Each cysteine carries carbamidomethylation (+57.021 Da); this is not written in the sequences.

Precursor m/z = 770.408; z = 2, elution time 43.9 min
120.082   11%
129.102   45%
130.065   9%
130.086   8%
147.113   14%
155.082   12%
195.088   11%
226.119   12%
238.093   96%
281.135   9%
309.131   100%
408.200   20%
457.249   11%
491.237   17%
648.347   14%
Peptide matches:
  (+43.01)-GHAVTVTNDGATILK (confidence 0.40)
Measured neutral mass: 1538.801 Da
Fragment annotation: {"309.131": "b3", "238.093": "b2", "129.102": "y1-H2O", "408.200": "b4", "491.237": "b5-H2O", "147.113": "y1", "281.135": "a3", "130.086": "y1-NH3"}

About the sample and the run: Sampled organism(s): Arabidopsis thaliana. The proteins underwent trypsin digestion. Fragmentation by HCD; spectra measured on Q Exactive HF.